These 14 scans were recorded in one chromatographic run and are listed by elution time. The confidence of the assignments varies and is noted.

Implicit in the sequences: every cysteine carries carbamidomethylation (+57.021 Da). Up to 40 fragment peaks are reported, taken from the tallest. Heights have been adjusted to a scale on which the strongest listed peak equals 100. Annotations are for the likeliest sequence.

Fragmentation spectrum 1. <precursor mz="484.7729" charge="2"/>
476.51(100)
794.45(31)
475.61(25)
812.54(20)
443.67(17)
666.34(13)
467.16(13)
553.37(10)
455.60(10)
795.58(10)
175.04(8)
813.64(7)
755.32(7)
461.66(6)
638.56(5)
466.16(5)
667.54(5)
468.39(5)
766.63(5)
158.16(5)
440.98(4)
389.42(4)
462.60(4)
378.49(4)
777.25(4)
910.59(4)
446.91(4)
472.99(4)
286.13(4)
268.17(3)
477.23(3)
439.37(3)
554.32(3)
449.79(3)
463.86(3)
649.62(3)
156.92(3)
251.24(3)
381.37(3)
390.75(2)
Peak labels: {"y1 +R": 175.04, "y6": 755.32, "y7 +G": 812.54, "b4": 439.37, "b5 +N": 553.37, "b6 +L": 666.34, "b7 +Q": 794.45, "y1-NH3": 158.16, "y2-NH3": 286.13, "b7-NH3": 777.25, "precursor-H2O++": 475.61, "b5 13C": 554.32, "b7 13C": 795.58, "y7 13C": 813.64}
Candidate: RGPQNLQR
Posterior probability: 90%
Share of listed intensity explained: 40%; Cleavages seen: 6 of 7; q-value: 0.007

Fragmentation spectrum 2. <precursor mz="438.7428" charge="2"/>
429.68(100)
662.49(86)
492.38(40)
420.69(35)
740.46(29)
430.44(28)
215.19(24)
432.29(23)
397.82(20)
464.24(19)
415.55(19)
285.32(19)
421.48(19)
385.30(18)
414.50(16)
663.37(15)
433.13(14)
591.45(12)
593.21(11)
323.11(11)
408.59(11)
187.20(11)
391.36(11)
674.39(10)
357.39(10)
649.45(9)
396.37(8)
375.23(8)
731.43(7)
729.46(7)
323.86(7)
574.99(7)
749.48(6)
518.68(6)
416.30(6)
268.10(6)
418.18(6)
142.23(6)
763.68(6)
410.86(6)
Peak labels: {"y3 +TDR": 391.36, "y4 +T": 492.38, "y5 +V": 591.45, "y6 +A": 662.49, "b2 +IT": 215.19, "b4 +AV": 385.30, "a2": 187.20, "a4": 357.39, "precursor-H2O++": 429.68, "y6 13C": 663.37}
Candidate: ITAVTTDR
Posterior probability: 90%
Share of listed intensity explained: 46%; Cleavages seen: 4 of 7; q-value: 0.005

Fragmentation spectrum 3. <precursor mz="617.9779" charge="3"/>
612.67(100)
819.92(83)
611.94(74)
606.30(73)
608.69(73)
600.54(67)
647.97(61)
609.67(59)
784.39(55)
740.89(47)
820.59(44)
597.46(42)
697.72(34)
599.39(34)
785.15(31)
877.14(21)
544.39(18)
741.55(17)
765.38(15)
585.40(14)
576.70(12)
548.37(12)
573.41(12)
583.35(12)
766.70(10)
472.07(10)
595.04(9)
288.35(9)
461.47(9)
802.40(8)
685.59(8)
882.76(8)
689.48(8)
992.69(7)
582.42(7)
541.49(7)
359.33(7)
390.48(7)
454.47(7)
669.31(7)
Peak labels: {"y7": 765.38, "y8++ +R": 461.47, "y11++ +GSQ": 597.46, "y12++ +T": 647.97, "y13++ +V": 697.72, "y14++ +S": 740.89, "y15++ +S": 784.39, "y16++ +A": 819.92, "y17++ +N": 877.14, "y17+++": 585.40, "b11++": 544.39, "b15++": 766.70, "precursor-H2O+++": 611.94}
Candidate: VNASSVTGSQRPSYPSSK
Posterior probability: 99%
Share of listed intensity explained: 42%; Cleavages seen: 10 of 17; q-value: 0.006

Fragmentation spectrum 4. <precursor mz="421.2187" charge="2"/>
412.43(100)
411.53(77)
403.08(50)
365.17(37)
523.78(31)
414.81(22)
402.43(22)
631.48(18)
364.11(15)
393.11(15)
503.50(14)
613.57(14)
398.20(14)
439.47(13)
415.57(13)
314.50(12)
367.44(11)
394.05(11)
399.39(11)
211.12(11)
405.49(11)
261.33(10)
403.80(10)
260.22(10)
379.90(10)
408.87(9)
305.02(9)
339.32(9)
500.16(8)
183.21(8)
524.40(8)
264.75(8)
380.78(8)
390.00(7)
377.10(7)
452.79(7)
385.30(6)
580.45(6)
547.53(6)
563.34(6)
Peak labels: none made
Candidate: unidentified

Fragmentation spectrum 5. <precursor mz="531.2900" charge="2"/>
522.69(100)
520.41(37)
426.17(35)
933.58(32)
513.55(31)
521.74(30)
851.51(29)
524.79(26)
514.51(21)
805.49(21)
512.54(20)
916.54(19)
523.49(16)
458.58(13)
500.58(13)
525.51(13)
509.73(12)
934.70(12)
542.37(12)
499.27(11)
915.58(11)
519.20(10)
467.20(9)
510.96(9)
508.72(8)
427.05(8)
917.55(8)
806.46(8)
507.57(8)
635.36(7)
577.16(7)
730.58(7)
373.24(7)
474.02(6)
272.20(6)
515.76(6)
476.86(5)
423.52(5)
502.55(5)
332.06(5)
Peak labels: {"y2 +PR": 272.20, "y3 +T": 373.24, "y4 +F": 520.41, "y5 +D": 635.36, "y7 +GL": 805.49, "y8 +Q": 933.58, "b5": 542.37, "y6-H2O": 730.58, "y8-H2O": 915.58, "y8-NH3": 916.54, "precursor-H2O++": 522.69, "y7 13C": 806.46, "y8-NH3 13C": 917.55, "y8 13C": 934.70}
Candidate: KQGLDFTPR
Posterior probability: 95%
Share of listed intensity explained: 44%; Cleavages seen: 6 of 8; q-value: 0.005

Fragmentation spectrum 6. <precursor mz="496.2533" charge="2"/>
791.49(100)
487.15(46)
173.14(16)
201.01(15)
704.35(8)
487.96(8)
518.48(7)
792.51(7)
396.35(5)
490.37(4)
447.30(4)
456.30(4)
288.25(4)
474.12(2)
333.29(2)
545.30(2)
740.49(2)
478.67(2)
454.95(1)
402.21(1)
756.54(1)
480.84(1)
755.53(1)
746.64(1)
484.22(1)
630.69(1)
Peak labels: {"y2 +WK": 333.29, "y3 +N": 447.30, "y5 +AW": 704.35, "y6 +S": 791.49, "y6++": 396.35, "b2 +LS": 201.01, "b3 +S": 288.25, "b5 +AW": 545.30, "a2": 173.14, "precursor-H2O++": 487.15, "y6 13C": 792.51}
Candidate: LSSAWNWK
Posterior probability: 60%

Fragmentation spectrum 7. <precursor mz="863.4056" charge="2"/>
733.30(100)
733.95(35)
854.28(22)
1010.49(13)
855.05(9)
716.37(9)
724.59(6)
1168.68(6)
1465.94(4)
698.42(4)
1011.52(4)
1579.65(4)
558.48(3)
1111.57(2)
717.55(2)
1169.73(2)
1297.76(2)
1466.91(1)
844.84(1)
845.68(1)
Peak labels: {"y8": 1010.49, "y9 +T": 1111.57, "y10 +G": 1168.68, "y13 +PAE": 1465.94, "y13++": 733.30, "b5": 558.48, "b7 +GT": 716.37, "b14": 1579.65, "y13-H2O++": 724.59, "b7-H2O": 698.42, "precursor-H2O++": 854.28, "b7 13C": 717.55, "y8 13C": 1011.52, "y10 13C": 1169.73, "y13 13C": 1466.91}
Candidate: FIPAEGTPEYDEMVK
Posterior probability: 90%
Share of listed intensity explained: 79%; Cleavages seen: 5 of 14; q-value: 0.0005

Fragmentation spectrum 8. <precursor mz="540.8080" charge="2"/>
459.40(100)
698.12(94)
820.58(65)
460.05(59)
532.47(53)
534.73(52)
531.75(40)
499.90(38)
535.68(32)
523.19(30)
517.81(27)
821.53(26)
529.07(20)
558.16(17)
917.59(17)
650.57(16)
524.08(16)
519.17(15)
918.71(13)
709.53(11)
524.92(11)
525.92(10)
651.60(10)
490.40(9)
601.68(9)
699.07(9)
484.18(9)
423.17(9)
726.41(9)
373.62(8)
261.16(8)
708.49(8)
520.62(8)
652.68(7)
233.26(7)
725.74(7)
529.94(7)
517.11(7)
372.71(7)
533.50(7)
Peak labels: {"y3 +YLK": 423.17, "y5 +NL": 650.57, "y7 +GL": 820.58, "y8 +P": 917.59, "y8++": 459.40, "b2 +YP": 261.16, "a2": 233.26, "precursor-H2O++": 531.75, "y8 13C": 918.71}
Candidate: YPGLNLYLK
Posterior probability: 80%

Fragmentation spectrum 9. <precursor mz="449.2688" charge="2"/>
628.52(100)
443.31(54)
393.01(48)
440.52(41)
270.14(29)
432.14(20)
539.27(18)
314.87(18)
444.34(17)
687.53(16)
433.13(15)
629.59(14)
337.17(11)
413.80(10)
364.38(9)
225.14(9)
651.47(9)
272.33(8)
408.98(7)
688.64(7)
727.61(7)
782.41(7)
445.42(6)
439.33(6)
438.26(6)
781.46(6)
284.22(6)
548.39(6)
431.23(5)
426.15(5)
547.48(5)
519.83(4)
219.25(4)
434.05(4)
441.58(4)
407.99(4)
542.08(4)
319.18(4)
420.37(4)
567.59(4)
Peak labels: none made
Candidate: unidentified

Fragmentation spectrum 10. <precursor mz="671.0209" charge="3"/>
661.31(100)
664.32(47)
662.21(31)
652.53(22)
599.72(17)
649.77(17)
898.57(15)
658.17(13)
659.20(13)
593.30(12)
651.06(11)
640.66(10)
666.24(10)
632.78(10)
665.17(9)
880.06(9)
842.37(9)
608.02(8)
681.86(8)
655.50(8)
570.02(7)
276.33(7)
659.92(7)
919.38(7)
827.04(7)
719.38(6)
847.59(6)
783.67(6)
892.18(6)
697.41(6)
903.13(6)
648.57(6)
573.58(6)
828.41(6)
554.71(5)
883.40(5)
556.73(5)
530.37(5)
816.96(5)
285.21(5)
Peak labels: none made
Candidate: unknown

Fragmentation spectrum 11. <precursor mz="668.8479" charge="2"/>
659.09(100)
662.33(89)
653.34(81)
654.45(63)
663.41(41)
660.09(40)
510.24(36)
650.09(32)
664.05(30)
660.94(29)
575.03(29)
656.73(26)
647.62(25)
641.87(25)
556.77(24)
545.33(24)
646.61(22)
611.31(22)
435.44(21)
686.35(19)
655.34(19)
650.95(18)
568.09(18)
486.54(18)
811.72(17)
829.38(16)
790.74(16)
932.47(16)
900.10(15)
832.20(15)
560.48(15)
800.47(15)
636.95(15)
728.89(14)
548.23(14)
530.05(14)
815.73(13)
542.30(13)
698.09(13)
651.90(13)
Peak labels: none made
Candidate: unidentified

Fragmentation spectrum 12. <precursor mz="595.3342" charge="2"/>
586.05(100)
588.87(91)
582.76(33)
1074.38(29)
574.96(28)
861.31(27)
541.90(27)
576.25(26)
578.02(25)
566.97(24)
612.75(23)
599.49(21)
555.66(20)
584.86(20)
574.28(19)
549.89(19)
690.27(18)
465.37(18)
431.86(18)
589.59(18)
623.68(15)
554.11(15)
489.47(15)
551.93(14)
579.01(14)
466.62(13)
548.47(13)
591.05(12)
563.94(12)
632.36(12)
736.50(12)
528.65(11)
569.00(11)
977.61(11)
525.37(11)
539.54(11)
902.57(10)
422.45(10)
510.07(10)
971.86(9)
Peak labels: none made
Candidate: unidentified

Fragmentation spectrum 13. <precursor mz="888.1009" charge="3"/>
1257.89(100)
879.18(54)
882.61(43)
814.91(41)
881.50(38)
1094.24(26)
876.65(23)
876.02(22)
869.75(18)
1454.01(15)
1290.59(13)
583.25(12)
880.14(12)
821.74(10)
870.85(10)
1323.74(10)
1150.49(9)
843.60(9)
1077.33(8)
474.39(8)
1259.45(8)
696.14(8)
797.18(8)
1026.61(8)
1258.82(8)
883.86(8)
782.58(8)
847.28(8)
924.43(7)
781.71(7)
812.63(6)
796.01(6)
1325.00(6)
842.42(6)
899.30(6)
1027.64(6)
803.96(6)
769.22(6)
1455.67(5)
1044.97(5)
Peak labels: none made
Candidate: unidentified

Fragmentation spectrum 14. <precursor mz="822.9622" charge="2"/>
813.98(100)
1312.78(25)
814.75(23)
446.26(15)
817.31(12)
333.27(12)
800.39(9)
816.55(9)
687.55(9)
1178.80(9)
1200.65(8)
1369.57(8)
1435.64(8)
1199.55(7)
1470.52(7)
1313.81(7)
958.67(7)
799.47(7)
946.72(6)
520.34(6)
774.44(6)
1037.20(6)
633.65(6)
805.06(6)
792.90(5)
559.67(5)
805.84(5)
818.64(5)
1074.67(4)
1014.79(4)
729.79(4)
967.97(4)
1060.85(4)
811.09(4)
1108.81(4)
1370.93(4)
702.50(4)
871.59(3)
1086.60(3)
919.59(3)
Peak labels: {"y3 +GTR": 333.27, "y4 +L": 446.26, "y7 +GAL": 687.55, "y8 +S": 774.44, "b8": 871.59, "b9 +S": 958.67, "b12 +GAL": 1199.55, "b13 +L": 1312.78, "b14 +G": 1369.57, "precursor-H2O++": 813.98, "b13 13C": 1313.81}
Candidate: SLELVTDLSGALLGTR
Posterior probability: 90%
Share of listed intensity explained: 52%; Cleavages seen: 5 of 15; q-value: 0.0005

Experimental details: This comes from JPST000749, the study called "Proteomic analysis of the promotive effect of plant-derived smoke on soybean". Cleaved with trypsin. Recorded on LTQ Orbitrap. Low-resolution MS/MS; allow 0.5 m/z on fragment masses.